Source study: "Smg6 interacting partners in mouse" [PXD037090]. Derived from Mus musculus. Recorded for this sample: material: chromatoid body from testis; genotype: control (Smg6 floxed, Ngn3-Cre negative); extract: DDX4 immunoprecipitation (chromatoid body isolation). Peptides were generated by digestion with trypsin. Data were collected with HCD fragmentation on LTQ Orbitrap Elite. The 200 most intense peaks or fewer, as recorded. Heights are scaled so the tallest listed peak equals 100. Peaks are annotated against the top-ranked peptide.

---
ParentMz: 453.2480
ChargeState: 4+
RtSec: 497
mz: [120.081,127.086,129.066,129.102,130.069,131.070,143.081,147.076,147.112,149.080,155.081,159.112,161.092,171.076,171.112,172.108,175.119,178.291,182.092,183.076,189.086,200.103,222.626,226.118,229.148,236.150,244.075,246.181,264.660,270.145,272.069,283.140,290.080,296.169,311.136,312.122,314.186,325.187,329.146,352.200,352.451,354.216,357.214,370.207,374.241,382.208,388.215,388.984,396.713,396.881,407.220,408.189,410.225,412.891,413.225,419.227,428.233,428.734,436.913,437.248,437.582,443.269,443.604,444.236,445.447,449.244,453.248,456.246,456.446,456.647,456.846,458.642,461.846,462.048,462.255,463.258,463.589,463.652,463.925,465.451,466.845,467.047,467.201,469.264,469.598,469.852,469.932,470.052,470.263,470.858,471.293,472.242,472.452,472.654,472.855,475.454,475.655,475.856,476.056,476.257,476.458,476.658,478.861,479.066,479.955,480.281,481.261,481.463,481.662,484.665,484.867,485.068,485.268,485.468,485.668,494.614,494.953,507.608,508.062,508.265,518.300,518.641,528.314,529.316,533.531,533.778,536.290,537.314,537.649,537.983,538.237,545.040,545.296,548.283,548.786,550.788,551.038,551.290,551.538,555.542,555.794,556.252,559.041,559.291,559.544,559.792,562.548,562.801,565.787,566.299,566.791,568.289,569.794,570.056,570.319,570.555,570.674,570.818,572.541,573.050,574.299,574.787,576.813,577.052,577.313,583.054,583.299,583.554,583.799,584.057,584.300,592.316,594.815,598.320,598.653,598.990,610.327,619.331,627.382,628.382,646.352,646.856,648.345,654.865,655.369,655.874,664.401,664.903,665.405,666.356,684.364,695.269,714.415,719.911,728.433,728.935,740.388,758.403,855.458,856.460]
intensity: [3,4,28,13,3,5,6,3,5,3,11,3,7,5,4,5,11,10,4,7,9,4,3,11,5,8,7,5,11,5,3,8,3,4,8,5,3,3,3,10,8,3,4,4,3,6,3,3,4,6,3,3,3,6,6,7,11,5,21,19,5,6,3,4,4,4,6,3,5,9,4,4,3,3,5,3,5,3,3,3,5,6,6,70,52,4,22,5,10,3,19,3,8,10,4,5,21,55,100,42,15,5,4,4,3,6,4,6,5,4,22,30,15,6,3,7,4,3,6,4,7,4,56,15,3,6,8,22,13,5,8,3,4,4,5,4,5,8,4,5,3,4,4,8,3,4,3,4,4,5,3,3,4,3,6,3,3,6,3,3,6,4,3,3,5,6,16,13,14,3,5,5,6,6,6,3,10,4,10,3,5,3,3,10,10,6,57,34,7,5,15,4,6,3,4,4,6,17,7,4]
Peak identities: y1 147.112, y2 246.181, y3 374.241, y4 471.293, y4^2+ 236.150, y5 528.314, y5^2+ 264.660, y6 627.382, y7 714.415, y14^3+ 494.614, b2 200.103, b3 329.146, b10^2+ 548.786, y1-18 129.102, y3-17 357.214, b2-18 182.092, b2-17 183.076, b3-18 311.136, b3-17 312.122, b4-18 408.189, b11-18^2+ 583.299, a2 172.108, precursor^4+ 453.248, y14^3+ M+1 494.953, y5 M+1 529.316, b11-18^2+ M+1 583.799, b11-18^2+ M+2 584.300, y6 M+1 628.382
Ranking:
- QAEPPKKESTSVGPQVK: 0.90
PTMs: none | Elemental formula: C78H132N22O27 | Mass error: -0.2 ppm | Share of listed intensity explained: 15% | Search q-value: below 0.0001 | Taxon: Mus musculus | Measured neutral mass: 1808.963 Da